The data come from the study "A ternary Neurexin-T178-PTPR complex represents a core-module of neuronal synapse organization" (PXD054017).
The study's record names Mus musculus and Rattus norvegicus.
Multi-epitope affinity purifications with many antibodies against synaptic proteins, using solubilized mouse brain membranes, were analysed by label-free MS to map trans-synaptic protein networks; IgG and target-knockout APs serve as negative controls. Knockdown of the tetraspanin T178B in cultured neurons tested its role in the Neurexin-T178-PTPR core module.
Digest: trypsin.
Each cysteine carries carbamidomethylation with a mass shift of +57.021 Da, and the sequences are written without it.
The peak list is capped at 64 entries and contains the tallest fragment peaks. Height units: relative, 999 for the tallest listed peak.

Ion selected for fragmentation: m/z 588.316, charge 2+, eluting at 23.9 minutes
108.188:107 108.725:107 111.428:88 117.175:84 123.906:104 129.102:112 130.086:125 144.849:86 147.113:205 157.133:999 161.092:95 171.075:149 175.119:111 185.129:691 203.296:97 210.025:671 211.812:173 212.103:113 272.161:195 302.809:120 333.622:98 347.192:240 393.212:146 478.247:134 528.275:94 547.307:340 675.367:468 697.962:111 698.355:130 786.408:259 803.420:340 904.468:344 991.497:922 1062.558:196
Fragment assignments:
* 147.113 = y1 +K
* 347.192 = y3 +AE
* 547.307 = y5 +SL
* 675.367 = y6 +Q
* 803.420 = y7 +Q
* 904.468 = y8 +T
* 991.497 = y9 +S
* 1062.558 = y10 +A
* 185.129 = b2 +LA
* 272.161 = b3 +S
* 129.102 = y1-H2O
* 130.086 = y1-NH3
* 786.408 = y7-NH3
* 393.212 = y7-H2O++
* 698.355 = b7-H2O
* 157.133 = a2
Suggested sequence: LASTQQSLAEK - confident, 99%
Modified residues: none
Chemical formula: C49H86N14O19
Calculated mass: 1174.6194 Da
Intensity explained: 69%
Bond coverage: 8 of 10
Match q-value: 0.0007
Order not shown by the fragments: S7-L8, A9-E10